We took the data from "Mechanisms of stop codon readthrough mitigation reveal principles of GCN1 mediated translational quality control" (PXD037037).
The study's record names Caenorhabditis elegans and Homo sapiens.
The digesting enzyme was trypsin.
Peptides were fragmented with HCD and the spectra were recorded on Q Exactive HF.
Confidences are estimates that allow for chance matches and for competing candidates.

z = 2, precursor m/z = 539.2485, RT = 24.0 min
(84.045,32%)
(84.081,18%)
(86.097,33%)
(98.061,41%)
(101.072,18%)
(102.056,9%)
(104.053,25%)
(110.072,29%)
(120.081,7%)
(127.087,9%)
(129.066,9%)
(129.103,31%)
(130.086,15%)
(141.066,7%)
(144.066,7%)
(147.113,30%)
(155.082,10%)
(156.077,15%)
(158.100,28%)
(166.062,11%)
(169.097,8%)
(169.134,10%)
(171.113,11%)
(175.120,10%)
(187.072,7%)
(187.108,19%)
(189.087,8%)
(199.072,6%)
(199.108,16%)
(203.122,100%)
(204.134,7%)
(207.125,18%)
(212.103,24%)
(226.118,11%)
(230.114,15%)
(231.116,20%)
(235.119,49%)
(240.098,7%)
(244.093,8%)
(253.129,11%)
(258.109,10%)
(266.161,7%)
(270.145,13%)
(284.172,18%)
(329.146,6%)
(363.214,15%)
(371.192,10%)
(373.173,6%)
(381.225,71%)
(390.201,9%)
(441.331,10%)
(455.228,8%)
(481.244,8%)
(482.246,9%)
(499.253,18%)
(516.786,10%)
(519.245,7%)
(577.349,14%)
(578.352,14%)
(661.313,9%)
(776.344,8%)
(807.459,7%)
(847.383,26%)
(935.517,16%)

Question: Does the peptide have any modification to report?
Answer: No, there is none to report.

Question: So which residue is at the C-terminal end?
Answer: K = lysine.

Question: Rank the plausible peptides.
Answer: MVADAAEQDK (confident)

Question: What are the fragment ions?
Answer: 203.12 = a2; 84.05 = imm(E-H2O); 129.10 = y1-H2O; 147.11 = y1; 847.38 = y8; 104.05 = imm(M); 231.12 = b2; 101.07 = imm(Q); 84.08 = imm(K-NH3); 130.09 = y1-NH3; 258.11 = internal-ADA; 661.31 = y6; 390.20 = y3; 102.06 = imm(E); 776.34 = y7; 519.25 = y4; 329.15 = internal-AEQ; 373.17 = y3-NH3

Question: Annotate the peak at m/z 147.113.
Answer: The identity of the m/z 147.113 peak is y1: the last residue (K), charge 1+.

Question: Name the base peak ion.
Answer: m/z 203.122 = a2; the first 2 residues (MV), charge 1+, minus CO.

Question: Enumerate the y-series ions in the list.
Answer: y1, y3, y4, y6, y7 and y8.